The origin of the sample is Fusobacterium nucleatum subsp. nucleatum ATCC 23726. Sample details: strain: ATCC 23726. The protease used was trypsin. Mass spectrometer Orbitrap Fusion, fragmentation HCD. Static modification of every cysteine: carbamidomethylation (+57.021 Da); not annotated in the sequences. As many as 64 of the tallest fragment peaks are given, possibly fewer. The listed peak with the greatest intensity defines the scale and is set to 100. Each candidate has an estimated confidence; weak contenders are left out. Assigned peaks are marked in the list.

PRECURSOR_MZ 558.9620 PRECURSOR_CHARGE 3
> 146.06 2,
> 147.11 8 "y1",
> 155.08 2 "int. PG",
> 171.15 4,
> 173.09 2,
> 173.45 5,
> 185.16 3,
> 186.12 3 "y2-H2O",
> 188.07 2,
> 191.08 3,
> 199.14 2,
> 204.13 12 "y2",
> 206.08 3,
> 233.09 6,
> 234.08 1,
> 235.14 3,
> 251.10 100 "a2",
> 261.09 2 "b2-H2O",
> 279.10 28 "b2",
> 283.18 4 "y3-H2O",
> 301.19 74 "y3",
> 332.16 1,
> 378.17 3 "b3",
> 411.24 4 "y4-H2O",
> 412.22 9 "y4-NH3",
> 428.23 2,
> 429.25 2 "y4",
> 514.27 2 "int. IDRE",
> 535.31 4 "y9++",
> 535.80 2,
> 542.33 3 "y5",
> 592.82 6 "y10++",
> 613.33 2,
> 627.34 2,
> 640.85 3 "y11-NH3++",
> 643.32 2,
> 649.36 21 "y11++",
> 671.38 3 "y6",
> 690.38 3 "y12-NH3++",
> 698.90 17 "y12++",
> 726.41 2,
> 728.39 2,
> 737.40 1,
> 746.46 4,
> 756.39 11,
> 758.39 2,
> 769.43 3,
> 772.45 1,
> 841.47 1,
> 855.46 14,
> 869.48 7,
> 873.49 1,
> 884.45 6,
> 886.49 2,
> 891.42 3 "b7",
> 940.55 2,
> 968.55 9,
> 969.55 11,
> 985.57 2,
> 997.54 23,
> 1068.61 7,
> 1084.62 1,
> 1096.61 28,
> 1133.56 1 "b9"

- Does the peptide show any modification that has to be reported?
  No modifications to list.

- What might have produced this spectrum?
  1. DYVIDREIEIQPGK - 99%